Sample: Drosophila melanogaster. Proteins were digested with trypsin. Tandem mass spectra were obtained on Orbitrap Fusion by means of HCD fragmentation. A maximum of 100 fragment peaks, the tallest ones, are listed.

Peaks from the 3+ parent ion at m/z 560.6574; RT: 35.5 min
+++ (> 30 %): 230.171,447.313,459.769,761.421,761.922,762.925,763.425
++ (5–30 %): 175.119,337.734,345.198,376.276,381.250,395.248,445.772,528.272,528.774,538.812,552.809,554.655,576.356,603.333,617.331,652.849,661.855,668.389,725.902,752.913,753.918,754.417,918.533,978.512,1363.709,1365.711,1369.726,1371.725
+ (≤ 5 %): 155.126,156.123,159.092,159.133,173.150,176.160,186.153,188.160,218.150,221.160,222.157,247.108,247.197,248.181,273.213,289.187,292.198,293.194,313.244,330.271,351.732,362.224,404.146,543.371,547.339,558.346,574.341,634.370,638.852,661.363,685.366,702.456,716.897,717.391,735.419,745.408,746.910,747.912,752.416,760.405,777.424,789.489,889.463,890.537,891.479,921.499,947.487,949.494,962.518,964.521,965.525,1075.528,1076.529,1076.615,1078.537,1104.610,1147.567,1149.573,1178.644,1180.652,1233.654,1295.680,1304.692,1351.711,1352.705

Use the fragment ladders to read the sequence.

The uncharged mass of the precursor at m/z 560.6574 (3+) is 1678.950 Da.

Reading from the C-terminal end, the y series starts at water plus a proton (19.018):
y1 376.276: +357.258 = K(+229.16)
y2 447.313: +71.037 = A
y3 576.356: +129.043 = E
y5 891.479: +315.123 = a gap that fits E + W (order open)
y6 978.512: +87.033 = S
The last y ion falls 701.45 short of MH+, which corresponds to a gap that fits D + K(+229.16), after taking off the terminal +229.16 (order open)

With a proton (1.007) as the starting point, the b ladder from the N-terminus reads:
b1 345.198: +344.191 = D with the terminal +229.16
b2 702.456: +357.258 = K(+229.16)
b3 789.489: +87.033 = S
b4 918.533: +129.044 = E
b5 1104.610: +186.077 = W
b6 1233.654: +129.044 = E
b7 1304.692: +71.038 = A
From: last b ion; to: whole peptide (MH+ - H2O); difference: 357.26 = K(+229.16)

Peptide match (+229.16)-DK(+229.16)SEWEAK(+229.16); calc. mass 1678.950 Da.

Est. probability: 99%
Assignments:
159.092 imm. W
230.171 cleaved tag
345.198 b1
351.732 b2^2
376.276 y1
395.248 b3^2
447.313 y2
459.769 b4^2
552.809 b5^2
554.655 precursor-H2O^3
558.346 y3-H2O
574.341 internal K(+229.16)SE
576.356 y3
617.331 b6^2
652.849 b7^2
668.389 y7^2
702.456 b2
745.408 y4-NH3
789.489 b3
890.537 a4
891.479 y5
918.533 b4
978.512 y6
1076.615 a5
1104.610 b5
1233.654 b6
1304.692 b7